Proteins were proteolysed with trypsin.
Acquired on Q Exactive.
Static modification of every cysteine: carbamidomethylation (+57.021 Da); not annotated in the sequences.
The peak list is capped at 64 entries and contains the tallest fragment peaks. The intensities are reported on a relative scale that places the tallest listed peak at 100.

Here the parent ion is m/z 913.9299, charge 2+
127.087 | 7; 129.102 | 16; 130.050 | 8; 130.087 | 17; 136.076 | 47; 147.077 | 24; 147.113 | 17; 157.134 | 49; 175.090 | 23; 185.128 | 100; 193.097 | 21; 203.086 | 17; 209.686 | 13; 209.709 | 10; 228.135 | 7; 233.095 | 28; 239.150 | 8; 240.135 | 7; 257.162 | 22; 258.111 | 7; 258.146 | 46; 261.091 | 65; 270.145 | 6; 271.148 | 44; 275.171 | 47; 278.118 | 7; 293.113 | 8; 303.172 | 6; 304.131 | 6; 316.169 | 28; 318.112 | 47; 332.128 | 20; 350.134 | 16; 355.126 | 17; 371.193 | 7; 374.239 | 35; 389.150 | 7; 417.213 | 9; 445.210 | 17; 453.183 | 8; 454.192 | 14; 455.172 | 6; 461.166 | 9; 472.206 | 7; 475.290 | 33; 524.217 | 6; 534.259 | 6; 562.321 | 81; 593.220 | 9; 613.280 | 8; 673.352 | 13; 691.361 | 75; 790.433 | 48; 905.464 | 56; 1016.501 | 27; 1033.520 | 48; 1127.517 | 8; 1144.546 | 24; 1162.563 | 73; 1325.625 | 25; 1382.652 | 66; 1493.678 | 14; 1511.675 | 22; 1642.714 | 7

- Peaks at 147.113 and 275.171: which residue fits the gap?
  The interval measures 128.058 and matches glutamine (Q), residue mass 128.059.

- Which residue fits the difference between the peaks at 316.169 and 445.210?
  Spacing 129.041 -> glutamate (E), residue mass 129.043.

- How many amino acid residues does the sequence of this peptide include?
  16 residues.

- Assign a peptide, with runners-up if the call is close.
  LAMEGYEQDVESTVQK
Match probability: 99%

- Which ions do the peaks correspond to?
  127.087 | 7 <?>; 129.102 | 16 <y1-H2O>; 130.050 | 8 <?>; 130.087 | 17 <y1-NH3>; 136.076 | 47 <imm Y>; 147.077 | 24 <?>; 147.113 | 17 <y1>; 157.134 | 49 <a2>; 175.090 | 23 <AM-CO internal>; 185.128 | 100 <b2>; 193.097 | 21 <?>; 203.086 | 17 <AM internal>; 209.686 | 13 <?>; 209.709 | 10 <?>; 228.135 | 7 <VQ internal>; 233.095 | 28 <ME-CO internal>; 239.150 | 8 <?>; 240.135 | 7 <?>; 257.162 | 22 <y2-H2O>; 258.111 | 7 <EQ internal>; 258.146 | 46 <y2-NH3>; 261.091 | 65 <ME internal>; 270.145 | 6 <?>; 271.148 | 44 <?>; 275.171 | 47 <y2>; 278.118 | 7 <?>; 293.113 | 8 <YE internal>; 303.172 | 6 <?>; 304.131 | 6 <?>; 316.169 | 28 <b3>; 318.112 | 47 <MEG internal>; 332.128 | 20 <AME internal>; 350.134 | 16 <EGY internal>; 355.126 | 17 <?>; 371.193 | 7 <?>; 374.239 | 35 <y3>; 389.150 | 7 <AMEG internal>; 417.213 | 9 <?>; 445.210 | 17 <b4>; 453.183 | 8 <?>; 454.192 | 14 <?>; 455.172 | 6 <?>; 461.166 | 9 <?>; 472.206 | 7 <EQDV internal>; 475.290 | 33 <y4>; 524.217 | 6 <?>; 534.259 | 6 <?>; 562.321 | 81 <y5>; 593.220 | 9 <?>; 613.280 | 8 <?>; 673.352 | 13 <y6-H2O>; 691.361 | 75 <y6>; 790.433 | 48 <y7>; 905.464 | 56 <y8>; 1016.501 | 27 <y9-NH3>; 1033.520 | 48 <y9>; 1127.517 | 8 <?>; 1144.546 | 24 <y10-H2O>; 1162.563 | 73 <y10>; 1325.625 | 25 <y11>; 1382.652 | 66 <y12>; 1493.678 | 14 <y13-H2O>; 1511.675 | 22 <y13>; 1642.714 | 7 <y14>

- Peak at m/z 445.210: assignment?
  That's b4 at m/z 445.210, in other words the first 4 residues (LAME), charge 1+.

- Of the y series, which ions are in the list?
  y1, y2, y3, y4, y5, y6, y7, y8, y9, y10, y11, y12, y13 and y14.